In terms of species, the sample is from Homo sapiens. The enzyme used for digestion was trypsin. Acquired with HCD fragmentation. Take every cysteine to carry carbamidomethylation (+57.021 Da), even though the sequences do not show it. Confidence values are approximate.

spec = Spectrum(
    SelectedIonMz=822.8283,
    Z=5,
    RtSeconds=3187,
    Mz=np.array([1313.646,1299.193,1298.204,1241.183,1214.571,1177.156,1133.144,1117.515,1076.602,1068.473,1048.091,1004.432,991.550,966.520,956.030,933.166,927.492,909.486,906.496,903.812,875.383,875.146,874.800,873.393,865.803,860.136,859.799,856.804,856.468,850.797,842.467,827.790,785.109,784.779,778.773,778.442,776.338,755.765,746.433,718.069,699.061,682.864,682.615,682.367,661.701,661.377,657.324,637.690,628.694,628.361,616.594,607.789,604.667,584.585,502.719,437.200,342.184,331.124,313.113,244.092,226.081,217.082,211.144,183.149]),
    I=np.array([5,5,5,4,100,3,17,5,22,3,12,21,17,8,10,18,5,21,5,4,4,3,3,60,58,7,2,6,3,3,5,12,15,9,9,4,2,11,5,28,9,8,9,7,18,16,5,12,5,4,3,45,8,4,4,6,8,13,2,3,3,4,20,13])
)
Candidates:
#1 IGHLKEEITQRHIQQVALGISENMAVPLMPDQQEEK - 99%
Modified residues: none
Elemental formula: C177H293N51O57S2
Calculated mass: 4109.1038 Da
Intensity explained: 81%
Backbone bonds with an ion: 18 of 35
From protein: Kinesin-like protein KIF6 (KIF6, Q6ZMV9)
Taxon: Homo sapiens
Neutral mass: 4109.105 Da
Residues the ladder does not order: I1-I13, D31-K36
Annotated peaks: int. PL-CO (183.15), int. PL (211.14), int. SE (217.08), int. EN-H2O (226.08), int. EN (244.09), int. SEN-H2O (313.11), int. SEN (331.12), int. PLM (342.18), y7^2+ (437.20), y8^2+ (502.72), b15^3+ (604.67), y10^2+ (607.79), b16^3+ (637.69), y11^2+ (657.32), b18^3+ (699.06), b19^3+ (718.07), b20^3+ (755.77), y6 (776.34), b13^2+ (778.44), b21^3+ (784.78), b21^3+ 13C (785.11), b22^3+ (827.79), b14^2+ (842.47), b23^3+ (865.80), y7 (873.39), b15^2+ (906.50), b24^3+ (909.49), b25^3+ (933.17), b16^2+ (956.03), b17^2+ (991.55), y8 (1004.43), b18^2+ (1048.09), b19^2+ (1076.60), y9 (1117.52), b20^2+ (1133.14), y10 (1214.57), b22^2+ (1241.18), b23^2+ (1298.20), y11 (1313.65)